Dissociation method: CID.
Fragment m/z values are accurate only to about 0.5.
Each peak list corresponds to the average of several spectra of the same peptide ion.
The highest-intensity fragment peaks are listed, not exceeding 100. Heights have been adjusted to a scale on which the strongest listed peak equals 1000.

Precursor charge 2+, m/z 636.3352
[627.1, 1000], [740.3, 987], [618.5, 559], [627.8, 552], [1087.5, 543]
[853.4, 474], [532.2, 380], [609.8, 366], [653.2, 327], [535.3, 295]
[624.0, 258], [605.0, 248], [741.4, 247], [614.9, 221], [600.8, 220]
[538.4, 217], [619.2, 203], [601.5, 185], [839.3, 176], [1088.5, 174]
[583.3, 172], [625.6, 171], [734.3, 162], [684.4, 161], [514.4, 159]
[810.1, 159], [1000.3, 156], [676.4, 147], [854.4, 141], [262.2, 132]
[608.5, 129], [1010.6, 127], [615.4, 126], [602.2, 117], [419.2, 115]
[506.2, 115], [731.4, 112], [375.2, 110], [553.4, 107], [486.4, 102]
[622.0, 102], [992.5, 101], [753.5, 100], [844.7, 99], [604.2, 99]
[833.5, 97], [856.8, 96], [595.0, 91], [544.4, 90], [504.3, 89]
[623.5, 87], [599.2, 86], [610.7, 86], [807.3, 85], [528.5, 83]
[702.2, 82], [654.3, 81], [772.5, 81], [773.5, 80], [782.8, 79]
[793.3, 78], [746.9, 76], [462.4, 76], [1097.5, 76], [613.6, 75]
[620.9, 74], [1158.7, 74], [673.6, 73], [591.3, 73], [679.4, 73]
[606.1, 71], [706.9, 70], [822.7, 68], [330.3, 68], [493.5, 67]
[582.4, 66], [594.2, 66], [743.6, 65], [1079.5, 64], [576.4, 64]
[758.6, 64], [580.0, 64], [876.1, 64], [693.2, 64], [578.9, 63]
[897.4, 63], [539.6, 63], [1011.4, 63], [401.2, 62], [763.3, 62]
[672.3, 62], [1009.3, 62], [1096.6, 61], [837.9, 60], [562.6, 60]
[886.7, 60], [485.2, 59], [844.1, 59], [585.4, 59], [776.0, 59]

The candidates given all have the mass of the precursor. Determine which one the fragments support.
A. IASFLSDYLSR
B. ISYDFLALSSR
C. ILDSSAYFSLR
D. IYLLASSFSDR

Result: A, IASFLSDYLSR.

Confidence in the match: 0.99
Matched peaks: [(262.2, "y2"), (375.2, "y3"), (401.2, "b4-18"), (419.2, "b4"), (504.3, "a5"), (532.2, "b5"), (544.4, "y9(2+)"), (591.3, "a6"), (619.2, "b6"), (627.1, "parent-18(2+)"), (653.2, "y5"), (654.3, "y5 13C"), (734.3, "b7"), (740.3, "y6"), (741.4, "y6 13C"), (853.4, "y7"), (854.4, "y7 13C"), (897.4, "b8"), (992.5, "b9-18"), (1010.6, "b9"), (1011.4, "b9 13C"), (1079.5, "b10-18"), (1087.5, "y9"), (1088.5, "y9 13C"), (1097.5, "b10")]